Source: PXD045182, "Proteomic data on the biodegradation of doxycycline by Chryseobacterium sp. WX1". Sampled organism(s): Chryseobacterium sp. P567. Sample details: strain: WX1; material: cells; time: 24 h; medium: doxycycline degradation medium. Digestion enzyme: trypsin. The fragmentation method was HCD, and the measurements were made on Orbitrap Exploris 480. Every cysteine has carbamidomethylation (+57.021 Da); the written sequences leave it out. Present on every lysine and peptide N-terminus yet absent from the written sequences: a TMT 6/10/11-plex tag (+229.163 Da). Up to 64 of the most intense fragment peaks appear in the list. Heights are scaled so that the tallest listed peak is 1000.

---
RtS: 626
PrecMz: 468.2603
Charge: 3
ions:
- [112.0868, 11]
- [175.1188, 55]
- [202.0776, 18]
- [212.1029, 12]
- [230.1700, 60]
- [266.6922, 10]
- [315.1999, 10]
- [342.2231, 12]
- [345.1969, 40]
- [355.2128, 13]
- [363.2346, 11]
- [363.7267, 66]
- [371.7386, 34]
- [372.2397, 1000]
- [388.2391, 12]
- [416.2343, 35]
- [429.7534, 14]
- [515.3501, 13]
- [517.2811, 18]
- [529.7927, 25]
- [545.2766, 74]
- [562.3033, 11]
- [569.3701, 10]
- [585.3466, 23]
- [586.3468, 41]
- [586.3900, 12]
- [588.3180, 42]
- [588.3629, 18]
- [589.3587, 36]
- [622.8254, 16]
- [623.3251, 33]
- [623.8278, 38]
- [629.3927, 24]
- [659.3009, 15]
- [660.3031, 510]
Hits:
1. DAEDPNKR: 99%
Mods: only the fixed ones | Precursor error: -1.9 ppm | Bond coverage: 6 of 7 | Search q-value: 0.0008 | Residues whose order the peaks leave open: P5-N6
Peak identities:
372.2397,y4++
660.3031,b4
545.2766,b3
363.7267,y4-NH3++
230.1700,cleaved tag
175.1188,y1
345.1969,b1
416.2343,b2
529.7927,y7++
629.3927,y3-NH3
517.2811,a3
429.7534,y5++
515.3501,y2-NH3
388.2391,a2
212.1029,internal PN
112.0868,Imm-R-NH3
266.6922,y2++
315.1999,y3-NH3++